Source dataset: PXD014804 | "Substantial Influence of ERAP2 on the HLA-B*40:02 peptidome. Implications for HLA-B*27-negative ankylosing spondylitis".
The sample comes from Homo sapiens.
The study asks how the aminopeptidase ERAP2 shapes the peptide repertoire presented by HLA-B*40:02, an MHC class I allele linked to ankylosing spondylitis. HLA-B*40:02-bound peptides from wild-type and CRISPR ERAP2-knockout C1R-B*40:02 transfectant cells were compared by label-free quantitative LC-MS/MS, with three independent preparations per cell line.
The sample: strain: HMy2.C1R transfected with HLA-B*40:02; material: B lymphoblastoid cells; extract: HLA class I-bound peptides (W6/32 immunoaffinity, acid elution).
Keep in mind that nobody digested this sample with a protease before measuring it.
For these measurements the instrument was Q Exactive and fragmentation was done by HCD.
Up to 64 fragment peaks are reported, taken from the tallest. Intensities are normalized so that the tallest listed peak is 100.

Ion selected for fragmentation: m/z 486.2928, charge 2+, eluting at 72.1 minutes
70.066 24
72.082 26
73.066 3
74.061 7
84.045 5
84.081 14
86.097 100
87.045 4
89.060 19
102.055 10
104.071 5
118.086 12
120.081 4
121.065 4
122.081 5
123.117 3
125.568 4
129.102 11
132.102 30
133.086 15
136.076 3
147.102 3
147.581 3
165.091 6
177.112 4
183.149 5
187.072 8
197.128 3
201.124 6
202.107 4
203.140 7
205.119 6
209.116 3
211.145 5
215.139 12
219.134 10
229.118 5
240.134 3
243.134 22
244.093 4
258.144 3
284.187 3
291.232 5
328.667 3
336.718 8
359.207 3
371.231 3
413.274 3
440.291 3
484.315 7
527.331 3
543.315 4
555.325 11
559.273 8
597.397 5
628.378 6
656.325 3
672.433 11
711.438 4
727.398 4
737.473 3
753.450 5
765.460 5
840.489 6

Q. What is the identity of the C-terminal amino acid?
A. It is leucine or isoleucine (L/I).

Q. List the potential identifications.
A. KELIINEI (very high, 98%)

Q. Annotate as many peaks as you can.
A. 132.102 (y1), 258.144 (b2), 371.231 (b3), 484.315 (b4), 597.397 (b5), 711.438 (b6), 840.489 (b7), 243.134 (y2-H2O), 240.134 (b2-H2O), 84.045 (immonium E-H2O), 84.081 (immonium K-NH3), 86.097 (immonium L/I), 102.055 (immonium E)